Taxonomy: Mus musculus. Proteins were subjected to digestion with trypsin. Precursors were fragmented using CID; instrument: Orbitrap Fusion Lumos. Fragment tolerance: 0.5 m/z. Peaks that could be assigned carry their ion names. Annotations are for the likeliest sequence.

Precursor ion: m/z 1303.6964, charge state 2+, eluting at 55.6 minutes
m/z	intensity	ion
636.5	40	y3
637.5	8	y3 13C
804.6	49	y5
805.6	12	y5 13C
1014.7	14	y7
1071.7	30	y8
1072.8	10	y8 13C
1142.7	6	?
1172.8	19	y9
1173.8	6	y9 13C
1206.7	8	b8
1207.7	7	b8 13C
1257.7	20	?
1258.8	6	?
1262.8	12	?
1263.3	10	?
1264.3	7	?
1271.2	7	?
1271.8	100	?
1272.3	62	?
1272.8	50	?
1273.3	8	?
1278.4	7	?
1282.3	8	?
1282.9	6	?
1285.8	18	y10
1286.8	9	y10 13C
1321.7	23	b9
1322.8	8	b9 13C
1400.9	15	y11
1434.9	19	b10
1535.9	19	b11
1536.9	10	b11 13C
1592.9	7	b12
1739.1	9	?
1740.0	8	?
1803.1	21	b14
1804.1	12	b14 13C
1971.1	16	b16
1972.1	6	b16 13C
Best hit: [+229.1629]-LEQMTM[+15.9949]NIN[+0.9840]LTGPLPAPYK[+229.1629] - 0.55 or [+229.1629]-LEQM[+15.9949]TMNIN[+0.9840]LTGPLPAPYK[+229.1629] - 0.35
The site of the modification is ambiguous.
Protein match: Laminin subunit alpha-2 (Lama2, Q60675)
Neutral mass: 2605.378 Da